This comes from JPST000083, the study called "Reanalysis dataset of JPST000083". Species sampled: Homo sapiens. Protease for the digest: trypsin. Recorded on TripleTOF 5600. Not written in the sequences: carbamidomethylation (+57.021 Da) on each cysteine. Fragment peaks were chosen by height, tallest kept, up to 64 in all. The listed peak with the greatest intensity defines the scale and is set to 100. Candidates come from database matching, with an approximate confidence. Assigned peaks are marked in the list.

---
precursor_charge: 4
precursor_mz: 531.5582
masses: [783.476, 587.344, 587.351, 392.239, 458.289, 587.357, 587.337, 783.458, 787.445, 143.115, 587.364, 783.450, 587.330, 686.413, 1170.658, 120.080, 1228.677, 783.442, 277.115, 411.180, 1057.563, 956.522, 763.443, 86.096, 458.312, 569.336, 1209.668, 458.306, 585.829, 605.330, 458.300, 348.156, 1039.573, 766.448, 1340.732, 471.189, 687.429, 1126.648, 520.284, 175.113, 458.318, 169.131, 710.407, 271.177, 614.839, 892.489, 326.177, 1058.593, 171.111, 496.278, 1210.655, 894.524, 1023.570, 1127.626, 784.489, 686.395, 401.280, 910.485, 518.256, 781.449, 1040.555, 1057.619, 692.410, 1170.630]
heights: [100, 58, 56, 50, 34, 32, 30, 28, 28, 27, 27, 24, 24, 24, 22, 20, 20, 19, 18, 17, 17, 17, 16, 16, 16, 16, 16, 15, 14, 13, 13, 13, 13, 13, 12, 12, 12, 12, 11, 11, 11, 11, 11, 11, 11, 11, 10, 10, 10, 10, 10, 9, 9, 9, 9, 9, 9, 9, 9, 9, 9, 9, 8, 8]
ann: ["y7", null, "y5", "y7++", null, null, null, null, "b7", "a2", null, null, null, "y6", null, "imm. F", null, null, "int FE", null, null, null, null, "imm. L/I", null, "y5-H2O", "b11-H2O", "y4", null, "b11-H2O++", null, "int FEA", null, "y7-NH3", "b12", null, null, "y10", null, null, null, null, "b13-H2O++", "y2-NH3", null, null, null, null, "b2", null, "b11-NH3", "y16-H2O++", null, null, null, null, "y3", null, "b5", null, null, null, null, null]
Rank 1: GIFEALRPLETLPVEGLIR (prob. 99%)
Mods: none
Calculated mass: 2122.2150 Da
Error: -5.3 ppm
Bonds covered: 9 of 18
Protein match: Cytoplasmic dynein 1 heavy chain 1 (DYNC1H1, Q14204)
Protein positions: 2805-2823
Order not fixed by the main ion series: G1-I2, F3-A5, L6-R7, P8-L9, E10-L12, L17-R19